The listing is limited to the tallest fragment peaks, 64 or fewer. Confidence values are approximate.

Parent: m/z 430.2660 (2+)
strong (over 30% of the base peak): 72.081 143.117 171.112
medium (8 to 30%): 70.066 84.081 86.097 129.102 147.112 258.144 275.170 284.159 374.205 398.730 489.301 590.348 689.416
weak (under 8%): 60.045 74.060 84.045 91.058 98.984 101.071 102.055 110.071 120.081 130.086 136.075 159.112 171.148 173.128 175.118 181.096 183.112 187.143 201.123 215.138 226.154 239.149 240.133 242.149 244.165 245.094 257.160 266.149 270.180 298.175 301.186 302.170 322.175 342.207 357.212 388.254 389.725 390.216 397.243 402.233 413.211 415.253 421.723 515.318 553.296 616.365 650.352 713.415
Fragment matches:
mz,ion
147.112,y1 +K
275.170,y2 +Q
388.254,y3 +I
489.301,y4 +T
590.348,y5 +T
689.416,y6 +V
171.112,b2 +AV
270.180,b3 +V
713.415,b7
129.102,y1-H2O
130.086,y1-NH3
257.160,y2-H2O
258.144,y2-NH3
143.117,a2
173.128,int VT-CO
183.112,int VT-H2O
187.143,int TI-CO
201.123,int VT
215.138,int TI
242.149,int IQ
284.159,int VTT-H2O
302.170,int VTT
415.253,int VTTI
72.081,imm. V
74.060,imm. T
84.045,imm. Q-NH3
84.081,imm. K-NH3
86.097,imm. L/I
101.071,imm. Q
Possible sequences: {"AVVTTIQK": 0.99}
Mods: none; Precursor mass error: -0.0 ppm; Order not fixed by the main ion series: A1-V2

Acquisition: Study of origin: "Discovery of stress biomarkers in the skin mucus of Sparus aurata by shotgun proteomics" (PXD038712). organism=Sparus aurata. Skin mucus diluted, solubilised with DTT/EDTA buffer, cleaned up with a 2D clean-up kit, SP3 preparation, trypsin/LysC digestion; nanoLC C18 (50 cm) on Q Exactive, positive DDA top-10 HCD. Experimental condition: material: skin mucus; treatment: hypoxia. Enzyme used for proteolysis: trypsin. The instrument in this experiment was Q Exactive.